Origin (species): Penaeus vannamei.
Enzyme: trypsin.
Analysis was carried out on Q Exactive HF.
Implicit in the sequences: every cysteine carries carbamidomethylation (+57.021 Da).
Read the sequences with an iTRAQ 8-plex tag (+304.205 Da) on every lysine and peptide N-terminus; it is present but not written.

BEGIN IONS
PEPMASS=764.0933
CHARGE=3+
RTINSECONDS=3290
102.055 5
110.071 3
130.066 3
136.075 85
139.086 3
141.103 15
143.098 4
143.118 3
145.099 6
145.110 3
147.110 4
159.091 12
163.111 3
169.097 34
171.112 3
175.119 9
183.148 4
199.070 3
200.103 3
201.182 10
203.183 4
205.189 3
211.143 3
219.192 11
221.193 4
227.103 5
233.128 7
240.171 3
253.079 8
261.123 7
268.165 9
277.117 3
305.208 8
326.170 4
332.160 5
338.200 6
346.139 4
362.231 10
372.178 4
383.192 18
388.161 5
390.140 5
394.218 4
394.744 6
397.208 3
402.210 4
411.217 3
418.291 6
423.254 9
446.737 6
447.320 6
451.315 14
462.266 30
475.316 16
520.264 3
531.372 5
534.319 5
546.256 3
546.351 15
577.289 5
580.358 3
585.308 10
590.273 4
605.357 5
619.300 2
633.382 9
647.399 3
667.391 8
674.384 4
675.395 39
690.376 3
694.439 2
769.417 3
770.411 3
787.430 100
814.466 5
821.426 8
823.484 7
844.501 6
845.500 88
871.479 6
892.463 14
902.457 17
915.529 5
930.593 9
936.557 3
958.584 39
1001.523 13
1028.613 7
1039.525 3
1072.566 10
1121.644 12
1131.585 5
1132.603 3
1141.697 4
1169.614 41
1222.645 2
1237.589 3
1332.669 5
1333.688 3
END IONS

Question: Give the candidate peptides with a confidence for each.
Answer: GIAELGIYPAVDPLDSISR (almost certain)

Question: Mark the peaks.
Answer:
* 102.055 = imm. E
* 136.075 = imm. Y
* 141.103 = int. PA-CO
* 143.118 = int. LG-CO
* 169.097 = int. PA
* 171.112 = int. LG
* 175.119 = y1
* 183.148 = int. PL-CO
* 211.143 = int. PL
* 233.128 = int. YP-CO
* 261.123 = int. YP
* 268.165 = int. PAV
* 326.170 = int. DPL
* 332.160 = int. YPA
* 362.231 = b1
* 383.192 = int. PAVD
* 394.218 = y7++
* 447.320 = a2
* 462.266 = y4
* 475.316 = b2
* 546.351 = b3
* 577.289 = y5
* 585.308 = y11++
* 647.399 = a4
* 675.395 = b4
* 690.376 = y6
* 769.417 = y7-H2O
* 770.411 = y7-NH3
* 787.430 = y7
* 845.500 = b6
* 902.457 = y8
* 930.593 = a7
* 958.584 = b7
* 1001.523 = y9
* 1072.566 = y10
* 1121.644 = b8
* 1169.614 = y11
* 1332.669 = y12
Apparently also in the isolation window: GTAASEAFESVAAIAQNPYGFSEK, 4+, precursor 764.14. Ions: y1 451.315, b3 534.319, y2 580.358, b4 605.357, y3 667.391, b6 821.426, y5 871.479, b7 892.463